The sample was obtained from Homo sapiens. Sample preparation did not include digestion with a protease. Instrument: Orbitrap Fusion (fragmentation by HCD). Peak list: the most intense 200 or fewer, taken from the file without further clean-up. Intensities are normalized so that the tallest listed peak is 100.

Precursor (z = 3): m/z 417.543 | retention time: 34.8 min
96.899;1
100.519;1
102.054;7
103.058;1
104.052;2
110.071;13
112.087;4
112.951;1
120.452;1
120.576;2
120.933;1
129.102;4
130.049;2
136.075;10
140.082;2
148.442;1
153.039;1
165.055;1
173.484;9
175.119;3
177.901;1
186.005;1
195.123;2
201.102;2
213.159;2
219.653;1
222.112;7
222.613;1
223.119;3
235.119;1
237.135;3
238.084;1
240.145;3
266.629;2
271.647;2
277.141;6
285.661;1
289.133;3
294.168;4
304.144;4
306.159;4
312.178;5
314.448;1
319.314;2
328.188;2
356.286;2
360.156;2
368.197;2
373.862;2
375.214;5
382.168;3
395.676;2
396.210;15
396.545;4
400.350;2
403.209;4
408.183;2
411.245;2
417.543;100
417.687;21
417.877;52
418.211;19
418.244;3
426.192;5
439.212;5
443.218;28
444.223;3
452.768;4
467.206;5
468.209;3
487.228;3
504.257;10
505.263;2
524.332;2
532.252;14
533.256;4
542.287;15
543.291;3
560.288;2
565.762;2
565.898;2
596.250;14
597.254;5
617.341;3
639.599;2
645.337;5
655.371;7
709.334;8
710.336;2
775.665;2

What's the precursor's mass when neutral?
1249.607 Da, from (m/z − 1.00728) × 3.

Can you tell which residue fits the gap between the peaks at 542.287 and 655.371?
Gap of 113.084 observed, consistent with residue mass 113.084 for leucine or isoleucine (L/I).

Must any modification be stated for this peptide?
Yes, the peptide is modified: oxidation on M2.

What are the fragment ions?
102.05 Imm-E; 103.06 Imm-E M+1; 104.05 Imm-M; 110.07 Imm-H; 112.09 Imm-R-NH3; 136.08 Imm-Y; 213.16 int LV; 222.11 y3++; 222.61 y3++ M+1; 237.14 int VH; 240.15 b2-CH4SO; 271.65 y4++; 289.13 y2-NH3; 294.17 int HR; 304.14 b2; 306.16 y2; 328.19 y5++; 396.21 parent-CH4SO+++; 396.55 parent-CH4SO+++ M+1; 403.21 b3-CH4SO; 417.54 parent+++; 417.88 parent+++ M+1; 418.21 parent+++ M+2; 426.19 y3-NH3; 439.21 a3; 443.22 y3; 444.22 y3 M+1; 467.21 b3; 468.21 b3 M+1; 505.26 int YELV; 532.25 b4-CH4SO; 533.26 b4-CH4SO M+1; 542.29 y4; 543.29 y4 M+1; 596.25 b4; 597.25 b4 M+1; 645.34 b5-CH4SO; 655.37 y5; 709.33 b5; 710.34 b5 M+1

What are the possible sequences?
* RM(ox)YELVHRM	near certain, 99%

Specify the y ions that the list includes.
y2, y3, y4 and y5.

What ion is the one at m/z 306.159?
m/z: 306.159 | Ion: y2 | Description: the last 2 residues (RM), charge 1+